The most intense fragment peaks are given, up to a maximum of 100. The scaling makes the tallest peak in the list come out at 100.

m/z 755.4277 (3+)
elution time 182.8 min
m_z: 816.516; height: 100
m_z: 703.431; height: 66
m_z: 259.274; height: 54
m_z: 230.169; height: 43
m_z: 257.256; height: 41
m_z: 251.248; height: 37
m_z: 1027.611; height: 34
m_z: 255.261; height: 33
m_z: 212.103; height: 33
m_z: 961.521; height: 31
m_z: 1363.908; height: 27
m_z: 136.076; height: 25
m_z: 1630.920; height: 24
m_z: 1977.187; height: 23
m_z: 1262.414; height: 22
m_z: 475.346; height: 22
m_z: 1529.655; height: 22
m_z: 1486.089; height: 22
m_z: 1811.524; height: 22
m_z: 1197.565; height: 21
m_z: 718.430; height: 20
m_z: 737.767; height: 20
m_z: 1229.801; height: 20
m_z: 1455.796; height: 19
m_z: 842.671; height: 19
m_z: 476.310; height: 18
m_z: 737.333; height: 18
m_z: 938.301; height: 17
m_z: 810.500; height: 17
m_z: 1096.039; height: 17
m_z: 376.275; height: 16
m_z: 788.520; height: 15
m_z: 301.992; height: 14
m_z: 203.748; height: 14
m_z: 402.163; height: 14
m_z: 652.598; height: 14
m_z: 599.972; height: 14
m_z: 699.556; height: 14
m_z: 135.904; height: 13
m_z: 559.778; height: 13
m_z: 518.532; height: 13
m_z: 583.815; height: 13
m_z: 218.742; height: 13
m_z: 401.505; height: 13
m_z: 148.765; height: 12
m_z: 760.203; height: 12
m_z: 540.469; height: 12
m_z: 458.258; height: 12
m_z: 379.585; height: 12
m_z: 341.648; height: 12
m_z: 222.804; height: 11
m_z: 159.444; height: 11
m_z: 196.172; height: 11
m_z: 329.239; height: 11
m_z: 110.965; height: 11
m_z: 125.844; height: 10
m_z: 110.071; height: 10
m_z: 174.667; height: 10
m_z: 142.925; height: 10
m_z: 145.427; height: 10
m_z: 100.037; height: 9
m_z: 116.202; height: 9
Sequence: [+229.1629]-VFIGGLPNYLNEDQVK[+229.1629] (0.99)
Formula: C99[13C]8H168N22[15N]2O29
Theoretical neutral mass: 2263.2618 Da
Explained intensity: 32%
Bond coverage: 9 of 15
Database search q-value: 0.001
Species: Mytilus galloprovincialis
Interpreted peaks: {"816.516": "b6", "703.431": "b5", "230.169": "whole tag", "1027.611": "b8", "961.521": "y6", "136.076": "Imm-Y", "475.346": "y2", "718.430": "y4", "476.310": "b2", "376.275": "y1", "788.520": "a6", "329.239": "b1"}

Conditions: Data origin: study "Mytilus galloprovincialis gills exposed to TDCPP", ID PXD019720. The sample material stems from Mytilus galloprovincialis. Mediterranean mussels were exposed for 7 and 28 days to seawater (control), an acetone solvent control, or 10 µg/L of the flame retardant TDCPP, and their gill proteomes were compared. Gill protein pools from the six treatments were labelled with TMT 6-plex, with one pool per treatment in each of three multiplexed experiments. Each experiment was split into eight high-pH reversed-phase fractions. Gill proteins extracted in urea/thiourea/CHAPS, pooled (4 gills), acetone-precipitated, reduced, alkylated, trypsin-digested, TMT6plex-labelled, high-pH reversed-phase fractionated (8 fractions); nanoLC-MS/MS on an LTQ Orbitrap Elite. Recorded for this sample: run type: fraction series; material: gills; mixed conditions: control, solvent control (acetone) and TDCPP 10 µg/L at 7 and 28 days; extract: high pH reversed-phase peptide fraction; fraction: fraction 6. Protease: trypsin. These spectra were measured on LTQ Orbitrap Elite.